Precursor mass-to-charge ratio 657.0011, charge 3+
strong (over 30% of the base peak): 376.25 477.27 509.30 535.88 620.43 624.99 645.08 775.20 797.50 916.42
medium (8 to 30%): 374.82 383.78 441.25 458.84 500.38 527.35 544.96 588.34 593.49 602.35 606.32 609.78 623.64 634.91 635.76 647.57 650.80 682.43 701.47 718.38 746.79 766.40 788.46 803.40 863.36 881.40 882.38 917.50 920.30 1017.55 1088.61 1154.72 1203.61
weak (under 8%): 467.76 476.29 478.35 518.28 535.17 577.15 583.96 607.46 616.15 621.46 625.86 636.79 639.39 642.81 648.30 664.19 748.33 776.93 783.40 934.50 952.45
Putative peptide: (tmt)-QTNTELTADC(cam)ETK(tmt) (99%)
Mods: a TMT 6/10/11-plex tag on the N-terminus, carbamidomethylation on C10 and a TMT 6/10/11-plex tag on K13; Chemical formula: C75[13C]8H139N19[15N]2O31S; Neutral mass: 1967.981 Da; Stretches of unproven order: Q1-T4
Fragment assignments:
| m/z | ion |
|---|---|
| 376.25 | y1 |
| 383.78 | y4^2+ |
| 441.25 | b2-H2O or y5^2+ |
| 458.84 | b6^2+ |
| 467.76 | y6-H2O^2+ |
| 477.27 | y2 |
| 478.35 | y2 iso1 |
| 500.38 | b7-H2O^2+ |
| 509.30 | b7^2+ |
| 518.28 | y7-H2O^2+ |
| 527.35 | y7^2+ |
| 535.88 | b8-H2O^2+ |
| 544.96 | b8^2+ |
| 583.96 | y8^2+ |
| 588.34 | y3-H2O |
| 593.49 | b9-H2O^2+ |
| 602.35 | b9^2+ |
| 606.32 | y3 |
| 607.46 | y3 iso1 |
| 639.39 | y9-H2O^2+ |
| 648.30 | y9^2+ |
| 682.43 | b10^2+ |
| 746.79 | b11^2+ or y11-H2O^2+ |
| 748.33 | y4-H2O |
| 766.40 | y4 |
| 788.46 | b12-H2O^2+ |
| 797.50 | b12^2+ |
| 803.40 | b5 |
| 863.36 | y5-H2O |
| 881.40 | y5 |
| 882.38 | y5 iso1 |
| 916.42 | b6 |
| 917.50 | b6 iso1 |
| 934.50 | y6-H2O |
| 952.45 | y6 |
| 1017.55 | b7 |
| 1088.61 | b8 |
| 1203.61 | b9 |

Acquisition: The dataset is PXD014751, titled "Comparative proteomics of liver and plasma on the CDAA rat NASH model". The sample was taken from Rattus norvegicus. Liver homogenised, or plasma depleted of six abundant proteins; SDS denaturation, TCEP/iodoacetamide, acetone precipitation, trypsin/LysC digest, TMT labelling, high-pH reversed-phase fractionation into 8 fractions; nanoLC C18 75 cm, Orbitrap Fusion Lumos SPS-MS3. Experimental condition: strain: Han Wistar (RjHan:WI); time: 12 weeks on diet; diet: CDAA and CSAA animals mixed in one TMT plex. Protein digestion was performed with trypsin. Spectra from Orbitrap Fusion Lumos, fragmentation method CID. MS2 resolution: low (0.5 m/z tolerance).